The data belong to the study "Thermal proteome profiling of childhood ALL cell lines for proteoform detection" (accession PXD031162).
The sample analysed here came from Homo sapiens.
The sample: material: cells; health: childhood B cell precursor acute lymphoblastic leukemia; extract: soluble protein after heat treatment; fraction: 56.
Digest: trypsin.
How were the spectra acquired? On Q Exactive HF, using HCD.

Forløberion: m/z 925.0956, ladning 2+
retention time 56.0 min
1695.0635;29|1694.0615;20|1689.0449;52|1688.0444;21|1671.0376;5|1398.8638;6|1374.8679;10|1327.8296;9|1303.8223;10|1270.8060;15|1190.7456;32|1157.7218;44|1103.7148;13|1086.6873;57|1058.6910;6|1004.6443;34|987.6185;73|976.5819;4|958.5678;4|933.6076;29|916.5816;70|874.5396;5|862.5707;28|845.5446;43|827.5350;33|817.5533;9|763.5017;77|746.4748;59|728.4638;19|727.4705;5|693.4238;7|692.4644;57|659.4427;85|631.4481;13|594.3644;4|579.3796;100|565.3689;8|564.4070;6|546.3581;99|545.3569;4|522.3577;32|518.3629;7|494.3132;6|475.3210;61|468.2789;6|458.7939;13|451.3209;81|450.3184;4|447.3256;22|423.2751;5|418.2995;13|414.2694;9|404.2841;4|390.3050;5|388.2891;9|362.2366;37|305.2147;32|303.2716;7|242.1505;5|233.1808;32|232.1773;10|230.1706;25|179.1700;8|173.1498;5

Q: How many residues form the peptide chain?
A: Residue count: 14.

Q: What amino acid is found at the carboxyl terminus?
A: Residue: lysine (K).

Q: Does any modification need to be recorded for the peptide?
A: Yes, a TMTpro tag on the N-terminus and a TMTpro tag on K14.

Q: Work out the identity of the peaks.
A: y1 (451.32); y2 (522.36); y3 (579.38); y4 (692.46); y5 (763.50); y6 (862.57); y7 (933.61); y8 (1004.64); y9 (1103.71); y10 (1190.75); y11 (1303.82); y12 (1374.87); b1 (362.24); b2 (475.32); b3 (546.36); b4 (659.44); b5 (746.47); b6 (845.54); b7 (916.58); b8 (987.62); b9 (1086.69); b10 (1157.72); b11 (1270.81); b12 (1327.83); b13 (1398.86); y7-NH3++ (458.79); y8-NH3++ (494.31); b5-H2O (728.46); b6-H2O (827.54); a2 (447.33); a3 (518.36); a4 (631.45); a6 (817.55); a9 (1058.69); int VAA (242.15); cleaved tag (305.21)

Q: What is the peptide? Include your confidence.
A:
1. [TMTpro]-GIAISVAAVALGAK[TMTpro] - 99%